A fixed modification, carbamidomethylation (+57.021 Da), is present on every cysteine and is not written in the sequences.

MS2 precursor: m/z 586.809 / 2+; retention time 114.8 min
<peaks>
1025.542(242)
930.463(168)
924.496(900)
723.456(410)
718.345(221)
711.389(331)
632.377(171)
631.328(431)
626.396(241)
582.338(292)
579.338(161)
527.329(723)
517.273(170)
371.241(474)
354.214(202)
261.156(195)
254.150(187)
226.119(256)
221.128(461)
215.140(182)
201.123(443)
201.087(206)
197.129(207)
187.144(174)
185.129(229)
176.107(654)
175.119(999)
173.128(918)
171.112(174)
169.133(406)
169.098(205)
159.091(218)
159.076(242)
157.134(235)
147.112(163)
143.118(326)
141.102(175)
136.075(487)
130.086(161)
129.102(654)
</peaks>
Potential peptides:
  FTGGVEFLFR (confidence 0.99)
Mods: none
Formula: C57H81N13O14
Intensity explained: 24%
Backbone bonds with an ion: 5 of 9
Organism: Cupriavidus metallidurans
Order not fixed by the main ion series: G3-V5, F7-F9
Annotated peaks: y1 (175.119), a2 (221.128), y4 (582.338), y5 (711.389), y8 (924.496), y9 (1025.542)

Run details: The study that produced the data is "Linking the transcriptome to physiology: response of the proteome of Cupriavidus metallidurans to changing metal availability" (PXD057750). Taxon: Cupriavidus metallidurans CH34. Sample details: medium: Tris-buffered mineral salt medium with sodium gluconate. Digestion was done with trypsin. Note that the data were acquired on Orbitrap Exploris 480 with HCD fragmentation.